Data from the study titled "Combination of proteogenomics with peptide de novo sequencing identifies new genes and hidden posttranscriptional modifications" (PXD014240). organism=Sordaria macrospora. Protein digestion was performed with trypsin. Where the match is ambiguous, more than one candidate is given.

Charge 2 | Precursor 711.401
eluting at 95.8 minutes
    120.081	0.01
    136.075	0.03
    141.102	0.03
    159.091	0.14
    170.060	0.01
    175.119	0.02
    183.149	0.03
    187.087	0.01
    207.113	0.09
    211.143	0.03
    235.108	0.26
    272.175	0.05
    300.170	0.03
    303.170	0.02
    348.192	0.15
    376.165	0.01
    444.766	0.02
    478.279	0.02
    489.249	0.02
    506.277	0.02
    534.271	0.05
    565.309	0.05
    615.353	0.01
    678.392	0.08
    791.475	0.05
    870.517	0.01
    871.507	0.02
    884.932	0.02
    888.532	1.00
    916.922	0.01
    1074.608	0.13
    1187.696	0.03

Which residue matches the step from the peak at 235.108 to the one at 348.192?
The separation is 113.084, consistent with leucine or isoleucine (L/I) at residue mass 113.084.

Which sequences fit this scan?
1) AYLWPIISGFVR - 99%

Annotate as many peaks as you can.
| m/z | ion |
|---|---|
| 120.081 | imm F |
| 136.075 | imm Y |
| 159.091 | imm W |
| 175.119 | y1 |
| 183.149 | PI-CO internal |
| 207.113 | a2 |
| 211.143 | PI internal |
| 235.108 | b2 |
| 272.175 | LW-CO internal |
| 300.170 | LW internal |
| 348.192 | b3 |
| 444.766 | y8 2+ |
| 478.279 | y4 |
| 506.277 | a4 |
| 534.271 | b4 |
| 565.309 | y5 |
| 615.353 | PIISGF internal |
| 678.392 | y6 |
| 791.475 | y7 |
| 870.517 | y8-H2O |
| 871.507 | y8-NH3 |
| 888.532 | y8 |
| 1074.608 | y9 |
| 1187.696 | y10 |

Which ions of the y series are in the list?
y1, y4, y5, y6, y7, y8, y9 and y10.

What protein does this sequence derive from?
USP domain-containing protein (SMACR_06496, A0A8S8ZJD6), residues 1427 to 1438.

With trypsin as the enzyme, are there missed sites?
None.